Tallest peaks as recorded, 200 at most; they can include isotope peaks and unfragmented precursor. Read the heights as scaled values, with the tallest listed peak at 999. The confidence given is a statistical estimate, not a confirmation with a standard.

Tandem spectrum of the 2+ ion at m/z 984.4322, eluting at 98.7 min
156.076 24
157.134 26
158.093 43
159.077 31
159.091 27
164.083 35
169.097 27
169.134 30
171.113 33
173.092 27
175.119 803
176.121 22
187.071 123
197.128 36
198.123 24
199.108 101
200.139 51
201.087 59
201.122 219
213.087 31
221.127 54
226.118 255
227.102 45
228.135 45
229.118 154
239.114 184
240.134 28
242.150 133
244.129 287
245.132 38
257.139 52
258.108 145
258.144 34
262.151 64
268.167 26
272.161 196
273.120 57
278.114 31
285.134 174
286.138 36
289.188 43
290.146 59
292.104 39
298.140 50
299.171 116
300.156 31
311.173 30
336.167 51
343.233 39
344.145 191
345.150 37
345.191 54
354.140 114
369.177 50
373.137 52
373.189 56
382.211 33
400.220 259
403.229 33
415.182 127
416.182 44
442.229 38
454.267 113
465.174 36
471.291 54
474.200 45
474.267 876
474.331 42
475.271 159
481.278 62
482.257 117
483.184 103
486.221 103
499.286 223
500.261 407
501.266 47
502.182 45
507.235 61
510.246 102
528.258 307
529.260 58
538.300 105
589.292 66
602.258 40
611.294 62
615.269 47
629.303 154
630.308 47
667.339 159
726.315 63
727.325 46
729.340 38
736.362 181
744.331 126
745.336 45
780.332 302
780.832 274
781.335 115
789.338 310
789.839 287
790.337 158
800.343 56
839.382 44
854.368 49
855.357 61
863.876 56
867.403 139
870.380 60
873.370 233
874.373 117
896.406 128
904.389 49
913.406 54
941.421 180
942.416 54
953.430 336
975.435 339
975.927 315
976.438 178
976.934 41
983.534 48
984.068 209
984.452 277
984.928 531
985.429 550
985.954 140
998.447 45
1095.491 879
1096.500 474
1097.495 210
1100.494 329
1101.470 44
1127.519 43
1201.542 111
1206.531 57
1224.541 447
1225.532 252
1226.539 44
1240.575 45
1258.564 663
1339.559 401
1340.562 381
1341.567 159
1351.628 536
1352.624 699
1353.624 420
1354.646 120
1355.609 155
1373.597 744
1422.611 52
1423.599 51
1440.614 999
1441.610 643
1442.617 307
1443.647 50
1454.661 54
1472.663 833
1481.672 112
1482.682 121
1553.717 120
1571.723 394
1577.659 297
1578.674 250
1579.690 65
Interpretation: AATFHTDEPMMFDAIDR (high, 99%)
Formula: C85H126N22O28S2; Error: -2.8 ppm; Cleavages seen: 15 of 16; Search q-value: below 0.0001
Marked peaks:
- 158.093: y1-NH3+
- 159.077: DA-CO internal
- 173.092: AT internal
- 175.119: y1+
- 176.121: y1+ isotope
- 187.071: DA internal
- 199.108: EP-CO internal
- 201.122: ID-CO internal
- 226.118: b3-H2O+
- 227.102: EP internal
- 229.118: ID internal
- 239.114: HT internal
- 244.129: b3+
- 245.132: b3+ isotope
- 257.139: FH-CO internal
- 273.120: y2-NH3+
- 285.134: FH internal
- 286.138: FH internal isotope
- 290.146: y2+
- 300.156: DAI internal
- 354.140: HTD internal
- 373.189: b4-H2O+
- 403.229: y3+
- 415.182: DAID internal
- 416.182: DAID internal isotope
- 474.267: y4+
- 475.271: y4+ isotope
- 483.184: HTDE internal
- 500.261: a5+
- 501.266: a5+ isotope
- 510.246: b5-H2O+
- 528.258: b5+
- 529.260: b5+ isotope
- 589.292: y5+
- 611.294: b6-H2O+
- 629.303: b6+
- 630.308: b6+ isotope
- 726.315: b7-H2O+
- 736.362: y6+
- 744.331: b7+
- 745.336: b7+ isotope
- 780.332: y13-H2O++
- 780.832: y13-H2O++ isotope
- 781.335: y13-H2O++ 2nd isotope
- 789.338: y13++
- 789.839: y13++ isotope
- 790.337: y13++ 2nd isotope
- 854.368: y14-NH3++
- 855.357: b8-H2O+
- 867.403: y7+
- 873.370: b8+
- 874.373: b8+ isotope
- 904.389: y15-H2O++
- 913.406: y15++
- 975.435: prec-H2O++
- 998.447: y8+
- 1095.491: y9+
- 1096.500: y9+ isotope
- 1097.495: y9+ 2nd isotope
- 1101.470: b10+
- 1206.531: y10-H2O+
- 1224.541: y10+
- 1339.559: y11+
- 1340.562: y11+ isotope
- 1341.567: y11+ 2nd isotope
- 1422.611: y12-H2O+
- 1440.614: y12+
- 1441.610: y12+ isotope
- 1442.617: y12+ 2nd isotope
- 1577.659: y13+
- 1578.674: y13+ isotope
- 1579.690: y13+ 2nd isotope

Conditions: Species in the dataset: Alteromonas macleodii and Ruegeria pomeroyi DSS-3. Sample conditions: strain: DSS-3; material: cells; medium: acetate. The proteins had been digested by trypsin. The experiment used Orbitrap Fusion as its mass spectrometer.